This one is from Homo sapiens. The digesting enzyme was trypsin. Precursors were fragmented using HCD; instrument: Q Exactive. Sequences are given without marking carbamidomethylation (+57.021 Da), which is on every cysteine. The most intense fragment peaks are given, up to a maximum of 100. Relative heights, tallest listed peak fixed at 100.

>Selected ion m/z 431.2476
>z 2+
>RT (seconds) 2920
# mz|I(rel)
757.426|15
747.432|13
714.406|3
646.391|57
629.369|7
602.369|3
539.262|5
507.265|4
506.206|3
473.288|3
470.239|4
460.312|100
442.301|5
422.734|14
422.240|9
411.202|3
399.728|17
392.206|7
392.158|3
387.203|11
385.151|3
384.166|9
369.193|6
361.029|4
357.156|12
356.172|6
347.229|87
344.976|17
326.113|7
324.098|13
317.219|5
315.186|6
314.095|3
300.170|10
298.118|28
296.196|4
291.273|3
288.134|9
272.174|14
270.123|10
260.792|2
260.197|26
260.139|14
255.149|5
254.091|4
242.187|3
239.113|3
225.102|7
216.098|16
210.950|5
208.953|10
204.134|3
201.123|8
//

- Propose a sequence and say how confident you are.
  - NTWISLK (99%)

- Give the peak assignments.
  - 260.197: y2
- 347.229: y3
- 460.312: y4
- 646.391: y5
- 747.432: y6
- 216.098: b2
- 242.187: y2-H2O
- 442.301: y4-H2O
- 629.369: y5-NH3
- 315.186: y5-NH3²⁺
- 384.166: b3-H2O
- 385.151: b3-NH3
- 422.240: precursor-H2O²⁺
- 422.734: precursor-NH3²⁺
- 201.123: internal IS
- 260.139: internal TW-CO
- 270.123: internal TW-H2O
- 272.174: internal WI-CO
- 288.134: internal TW
- 300.170: internal WI
- 369.193: internal WIS-H2O
- 387.203: internal WIS